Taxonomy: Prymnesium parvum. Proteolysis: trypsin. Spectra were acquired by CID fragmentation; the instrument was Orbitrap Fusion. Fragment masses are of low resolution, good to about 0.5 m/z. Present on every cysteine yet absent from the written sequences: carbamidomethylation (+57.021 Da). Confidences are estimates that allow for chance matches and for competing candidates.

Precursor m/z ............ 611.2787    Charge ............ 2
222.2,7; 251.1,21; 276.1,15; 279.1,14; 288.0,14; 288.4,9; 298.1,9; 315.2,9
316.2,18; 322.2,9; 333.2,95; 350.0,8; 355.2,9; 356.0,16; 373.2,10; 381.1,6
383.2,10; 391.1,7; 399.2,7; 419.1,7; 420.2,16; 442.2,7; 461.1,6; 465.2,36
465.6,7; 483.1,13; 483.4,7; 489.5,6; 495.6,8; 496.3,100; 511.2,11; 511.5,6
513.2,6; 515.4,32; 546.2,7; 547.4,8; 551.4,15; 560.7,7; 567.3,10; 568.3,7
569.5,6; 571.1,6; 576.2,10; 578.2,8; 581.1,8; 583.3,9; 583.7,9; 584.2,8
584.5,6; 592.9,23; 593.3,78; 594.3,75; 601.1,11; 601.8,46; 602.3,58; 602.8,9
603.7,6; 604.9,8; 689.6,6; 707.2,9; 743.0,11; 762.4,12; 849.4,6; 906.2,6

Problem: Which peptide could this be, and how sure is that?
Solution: SLDGSSCPAATR (firm)

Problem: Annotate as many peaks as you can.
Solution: 276.1 is y2+; 298.1 is b3-H2O+; 316.2 is b3+; 355.2 is b4-H2O+; 373.2 is b4+; 442.2 is b5-H2O+; 511.2 is y10++; 515.4 is y5+; 547.4 is b6+; 602.3 is p-H2O++; 707.2 is b7+; 762.4 is y7+; 849.4 is y8+